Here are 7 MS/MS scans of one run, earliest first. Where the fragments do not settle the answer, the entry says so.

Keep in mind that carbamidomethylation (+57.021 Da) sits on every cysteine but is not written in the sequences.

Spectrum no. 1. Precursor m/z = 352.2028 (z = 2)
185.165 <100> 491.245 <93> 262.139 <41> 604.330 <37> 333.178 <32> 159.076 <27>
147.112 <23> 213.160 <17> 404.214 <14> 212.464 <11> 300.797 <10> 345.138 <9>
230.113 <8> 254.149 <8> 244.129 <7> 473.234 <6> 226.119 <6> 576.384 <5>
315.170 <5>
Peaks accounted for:
185.17: a2
491.25: y5
262.14: y2
604.33: y6
333.18: y3
159.08: internal SA
147.11: y1
213.16: b2
404.21: y4
345.14: internal SAAD
230.11: internal SAA
244.13: y2-H2O
473.23: y5-H2O
315.17: y3-H2O
Assignment: VLSAADK
ID confidence: 0.95
Alternatives: none found
PTMs: none; Elemental formula: C30H54N8O11; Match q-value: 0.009; Measured neutral mass: 702.391 Da

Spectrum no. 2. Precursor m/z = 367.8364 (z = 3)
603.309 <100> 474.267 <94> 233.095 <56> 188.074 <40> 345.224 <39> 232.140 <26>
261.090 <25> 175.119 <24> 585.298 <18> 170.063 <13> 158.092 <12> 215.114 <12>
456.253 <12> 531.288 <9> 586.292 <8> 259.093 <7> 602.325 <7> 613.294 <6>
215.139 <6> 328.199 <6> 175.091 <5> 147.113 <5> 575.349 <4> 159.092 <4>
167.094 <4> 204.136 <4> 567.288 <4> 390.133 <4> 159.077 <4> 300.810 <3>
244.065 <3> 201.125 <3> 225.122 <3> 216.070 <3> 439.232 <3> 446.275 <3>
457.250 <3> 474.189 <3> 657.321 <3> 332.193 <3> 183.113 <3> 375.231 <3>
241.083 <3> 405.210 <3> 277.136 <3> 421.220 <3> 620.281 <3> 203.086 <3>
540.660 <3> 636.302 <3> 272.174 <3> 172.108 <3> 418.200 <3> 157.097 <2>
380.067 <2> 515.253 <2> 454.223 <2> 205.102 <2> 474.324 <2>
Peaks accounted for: -
Assignment: no reliable match
Measured neutral mass: 1100.487 Da

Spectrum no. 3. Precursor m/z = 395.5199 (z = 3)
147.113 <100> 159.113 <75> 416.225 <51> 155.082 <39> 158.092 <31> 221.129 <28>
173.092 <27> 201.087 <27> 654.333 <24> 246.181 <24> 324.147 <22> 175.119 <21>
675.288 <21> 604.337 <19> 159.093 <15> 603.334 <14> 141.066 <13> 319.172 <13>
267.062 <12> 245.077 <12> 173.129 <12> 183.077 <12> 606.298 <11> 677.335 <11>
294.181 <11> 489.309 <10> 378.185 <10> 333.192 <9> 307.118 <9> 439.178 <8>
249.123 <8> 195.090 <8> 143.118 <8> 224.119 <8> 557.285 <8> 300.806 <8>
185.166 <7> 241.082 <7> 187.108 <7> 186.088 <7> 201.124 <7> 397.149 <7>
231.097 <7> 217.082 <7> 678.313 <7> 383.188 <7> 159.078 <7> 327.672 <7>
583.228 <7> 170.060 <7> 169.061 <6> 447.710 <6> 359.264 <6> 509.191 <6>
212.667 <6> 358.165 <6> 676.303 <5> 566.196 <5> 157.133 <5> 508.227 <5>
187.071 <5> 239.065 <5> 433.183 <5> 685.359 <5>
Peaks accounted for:
159.11: a2
416.23: y4
158.09: y1-NH3
175.12: y1
159.09: immonium W
319.17: y3
187.11: b2
397.15: internal HGSD
Assignment: SVWHGSDPSGR
ID confidence: 0.50
Alternatives: none found
Measured neutral mass: 1183.538 Da

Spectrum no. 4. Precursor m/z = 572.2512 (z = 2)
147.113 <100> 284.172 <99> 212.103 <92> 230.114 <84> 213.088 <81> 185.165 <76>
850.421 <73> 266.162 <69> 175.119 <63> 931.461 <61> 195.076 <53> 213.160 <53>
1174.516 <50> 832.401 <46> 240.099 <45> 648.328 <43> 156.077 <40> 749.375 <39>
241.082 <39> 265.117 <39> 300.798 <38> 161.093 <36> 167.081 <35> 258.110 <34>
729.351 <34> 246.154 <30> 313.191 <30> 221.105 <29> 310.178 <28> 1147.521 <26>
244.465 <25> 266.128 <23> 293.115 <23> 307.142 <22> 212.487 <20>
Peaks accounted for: -
Assignment: none found
Measured neutral mass: 1142.488 Da

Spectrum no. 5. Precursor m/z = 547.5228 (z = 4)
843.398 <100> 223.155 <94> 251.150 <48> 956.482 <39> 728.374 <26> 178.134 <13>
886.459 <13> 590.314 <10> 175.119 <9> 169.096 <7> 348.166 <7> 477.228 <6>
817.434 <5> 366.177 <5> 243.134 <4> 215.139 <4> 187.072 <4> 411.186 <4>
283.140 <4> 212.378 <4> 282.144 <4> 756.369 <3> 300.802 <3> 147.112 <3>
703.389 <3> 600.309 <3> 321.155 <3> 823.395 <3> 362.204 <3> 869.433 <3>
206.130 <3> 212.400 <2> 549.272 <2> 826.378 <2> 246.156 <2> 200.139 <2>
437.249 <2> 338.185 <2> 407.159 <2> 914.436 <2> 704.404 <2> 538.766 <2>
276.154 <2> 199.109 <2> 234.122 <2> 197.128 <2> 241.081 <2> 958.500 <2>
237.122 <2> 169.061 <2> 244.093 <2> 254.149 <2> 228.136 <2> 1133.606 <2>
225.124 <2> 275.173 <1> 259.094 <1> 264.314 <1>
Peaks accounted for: -
Assignment: not identified
Measured neutral mass: 2186.062 Da
Seems to contain ions of: HIDGAYVYR (2+, m/z 547.27): y1 175.12, b2 251.15, y2 338.19, b3 366.18, y3 437.25, y6 728.37, b7 756.37, y7 843.40, y8 956.48

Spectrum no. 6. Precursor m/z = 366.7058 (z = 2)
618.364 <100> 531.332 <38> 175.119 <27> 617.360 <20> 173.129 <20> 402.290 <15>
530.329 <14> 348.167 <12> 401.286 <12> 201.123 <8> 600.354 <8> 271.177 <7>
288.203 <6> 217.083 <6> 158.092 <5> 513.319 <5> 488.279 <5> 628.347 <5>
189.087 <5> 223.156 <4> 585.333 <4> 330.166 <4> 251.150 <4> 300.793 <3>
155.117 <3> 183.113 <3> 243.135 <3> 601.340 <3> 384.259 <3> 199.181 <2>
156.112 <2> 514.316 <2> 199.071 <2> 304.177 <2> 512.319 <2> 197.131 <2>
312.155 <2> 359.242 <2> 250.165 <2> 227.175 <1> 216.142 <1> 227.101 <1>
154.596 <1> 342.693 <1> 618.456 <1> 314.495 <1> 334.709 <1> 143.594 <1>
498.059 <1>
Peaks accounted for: -
Assignment: none found
Measured neutral mass: 731.397 Da

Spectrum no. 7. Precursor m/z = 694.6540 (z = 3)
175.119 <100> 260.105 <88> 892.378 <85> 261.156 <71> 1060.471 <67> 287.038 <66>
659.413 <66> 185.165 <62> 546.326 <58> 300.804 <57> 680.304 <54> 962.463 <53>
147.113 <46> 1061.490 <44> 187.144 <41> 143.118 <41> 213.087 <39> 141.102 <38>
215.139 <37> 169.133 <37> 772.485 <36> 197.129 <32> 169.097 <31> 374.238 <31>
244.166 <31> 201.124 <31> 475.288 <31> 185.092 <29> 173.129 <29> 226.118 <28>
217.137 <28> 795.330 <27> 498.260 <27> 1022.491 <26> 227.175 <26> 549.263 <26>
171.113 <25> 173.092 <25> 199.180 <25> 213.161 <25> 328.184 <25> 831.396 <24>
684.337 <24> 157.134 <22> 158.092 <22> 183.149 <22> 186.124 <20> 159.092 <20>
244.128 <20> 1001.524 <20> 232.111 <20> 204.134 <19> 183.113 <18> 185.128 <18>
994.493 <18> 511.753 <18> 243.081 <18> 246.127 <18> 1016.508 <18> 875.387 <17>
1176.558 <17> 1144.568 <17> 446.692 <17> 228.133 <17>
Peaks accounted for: -
Assignment: no confident match
Measured neutral mass: 2080.940 Da

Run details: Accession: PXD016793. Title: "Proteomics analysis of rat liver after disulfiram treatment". The sample analysed here came from Rattus norvegicus. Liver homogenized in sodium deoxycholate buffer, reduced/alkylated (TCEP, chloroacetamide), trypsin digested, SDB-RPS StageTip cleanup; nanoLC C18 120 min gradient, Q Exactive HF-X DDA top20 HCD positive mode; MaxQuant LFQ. Sample conditions: strain: Sprague-Dawley; material: liver; treatment: disulfiram; dose: 100 mg/kg body weight; medium: standard diet; time: 12 weeks. Digested with trypsin. Peptides were fragmented with HCD.